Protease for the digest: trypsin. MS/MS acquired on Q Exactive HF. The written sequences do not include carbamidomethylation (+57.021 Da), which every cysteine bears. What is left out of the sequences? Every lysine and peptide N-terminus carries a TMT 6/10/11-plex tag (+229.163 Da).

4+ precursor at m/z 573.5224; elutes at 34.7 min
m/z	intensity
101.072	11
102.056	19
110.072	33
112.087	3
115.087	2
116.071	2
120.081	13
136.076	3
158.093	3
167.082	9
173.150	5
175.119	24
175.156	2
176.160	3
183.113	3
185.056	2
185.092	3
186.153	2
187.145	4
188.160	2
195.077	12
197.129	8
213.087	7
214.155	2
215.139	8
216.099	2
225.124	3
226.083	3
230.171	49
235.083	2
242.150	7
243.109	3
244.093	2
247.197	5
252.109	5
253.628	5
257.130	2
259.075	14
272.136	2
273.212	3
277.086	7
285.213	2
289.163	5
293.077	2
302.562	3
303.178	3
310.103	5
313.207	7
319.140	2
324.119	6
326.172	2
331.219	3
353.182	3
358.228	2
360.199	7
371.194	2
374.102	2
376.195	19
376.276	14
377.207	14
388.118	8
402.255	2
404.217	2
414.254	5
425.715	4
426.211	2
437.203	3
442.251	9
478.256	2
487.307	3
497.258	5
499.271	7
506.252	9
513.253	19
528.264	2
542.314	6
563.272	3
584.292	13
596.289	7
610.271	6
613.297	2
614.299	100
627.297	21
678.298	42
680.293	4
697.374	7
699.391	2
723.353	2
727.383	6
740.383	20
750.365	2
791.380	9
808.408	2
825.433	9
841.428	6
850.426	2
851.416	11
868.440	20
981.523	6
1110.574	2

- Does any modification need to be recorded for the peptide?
  Yes, namely oxidation on M1 and oxidation on M8.

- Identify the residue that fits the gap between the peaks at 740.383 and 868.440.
  The step is 128.057; glutamine (Q) has residue mass 128.059 and matches it.

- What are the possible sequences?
  M[Oxidation]EGDLNEM[Oxidation]EIQLNHSNR
Conf.: 0.99
Runners-up: -

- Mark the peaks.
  {"immonium Q": 101.072, "immonium E": 102.056, "immonium H": 110.072, "immonium R-NH3": 112.087, "y1-NH3": 158.093, "y1": 175.119, "tag ion": 230.171, "y4^2": 257.130, "y2-NH3": 272.136, "y2": 289.163, "internal EIQ-H2O": 353.182, "internal EIQ": 371.194, "y3": 376.195, "b1": 377.207, "y7-H2O^2": 425.715, "y7-NH3^2": 426.211, "b2-CH4SO": 442.251, "a2": 478.256, "b3-CH4SO": 499.271, "b2": 506.252, "y4": 513.253, "b3": 563.272, "y5-NH3": 610.271, "b4-CH4SO": 614.299, "y5": 627.297, "b4": 678.298, "y6-NH3": 723.353, "b5-CH4SO": 727.383, "y6": 740.383, "b5": 791.380, "b6-CH4SO": 841.428, "y7-H2O": 850.426, "y7-NH3": 851.416, "y7": 868.440, "y8": 981.523, "y9": 1110.574}

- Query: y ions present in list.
  y1, y2, y3, y4, y5, y6, y7, y8 and y9.

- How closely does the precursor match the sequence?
  The theoretical value, m/z 573.5203, yields a relative error of +3.7 ppm.